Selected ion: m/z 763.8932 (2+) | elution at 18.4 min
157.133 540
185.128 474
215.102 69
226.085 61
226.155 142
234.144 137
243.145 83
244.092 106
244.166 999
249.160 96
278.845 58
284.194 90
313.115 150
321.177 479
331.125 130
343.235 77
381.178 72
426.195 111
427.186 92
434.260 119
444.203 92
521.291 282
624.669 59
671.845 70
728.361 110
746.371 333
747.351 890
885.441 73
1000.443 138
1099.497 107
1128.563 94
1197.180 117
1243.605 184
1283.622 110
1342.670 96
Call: ALVDENNGENKVPK [90%]
Mods: none
Mass error: -1.2 ppm
Order taken from the database: A1-L2, E5-K11, P13-K14
Fragment assignments: a2 (157.133), b2 (185.128), y2-H2O (226.155), y2 (244.166), b3 (284.194), y3 (343.235), y12++ (671.845), y10 (1128.563), y11 (1243.605), b12 (1283.622), y12 (1342.670)

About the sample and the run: The sample: organism: Plasmodium falciparum. Enzymatic digestion was performed using trypsin. The method of fragmentation was HCD.